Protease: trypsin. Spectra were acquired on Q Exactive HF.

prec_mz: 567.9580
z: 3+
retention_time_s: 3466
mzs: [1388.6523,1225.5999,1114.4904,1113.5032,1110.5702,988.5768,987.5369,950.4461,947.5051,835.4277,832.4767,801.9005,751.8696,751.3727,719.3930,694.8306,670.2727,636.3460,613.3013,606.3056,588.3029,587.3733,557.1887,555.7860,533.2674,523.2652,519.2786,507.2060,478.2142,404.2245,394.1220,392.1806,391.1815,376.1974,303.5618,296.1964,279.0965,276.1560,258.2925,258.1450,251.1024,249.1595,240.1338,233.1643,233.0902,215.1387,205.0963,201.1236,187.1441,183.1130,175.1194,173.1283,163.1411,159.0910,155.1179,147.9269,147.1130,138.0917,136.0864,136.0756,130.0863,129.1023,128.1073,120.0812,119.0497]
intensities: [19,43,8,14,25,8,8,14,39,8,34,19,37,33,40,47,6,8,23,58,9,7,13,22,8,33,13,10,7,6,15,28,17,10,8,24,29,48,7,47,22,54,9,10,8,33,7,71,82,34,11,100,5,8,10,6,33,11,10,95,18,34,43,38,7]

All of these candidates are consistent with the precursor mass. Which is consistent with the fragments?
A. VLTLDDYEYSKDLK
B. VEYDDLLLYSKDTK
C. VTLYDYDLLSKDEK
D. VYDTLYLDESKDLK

VTLYDYDLLSKDEK (C).

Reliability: almost certain, 99%
Assigned peaks:
y1-18 129.1023
y1-17 130.0863
imm Y 136.0756
y1 147.1130
a2 173.1283
b2-18 183.1130
int TL-28 187.1441
b2 201.1236
int TL 215.1387
int YD-28 251.1024
y2-18 258.1450
y2 276.1560
int YD 279.0965
b3-18 296.1964
y3 391.1815
int LYD 392.1806
int DYD 394.1220
int DYDL 507.2060
y4 519.2786
y9^2 555.7860
int YDYD 557.1887
y5-18 588.3029
y5 606.3056
y10^2 613.3013
y11^2 694.8306
y6 719.3930
y12^2 751.3727
y12^2 iso1 751.8696
y13^2 801.9005
y7 832.4767
y8 947.5051
y9 1110.5702
y10 1225.5999
y11 1388.6523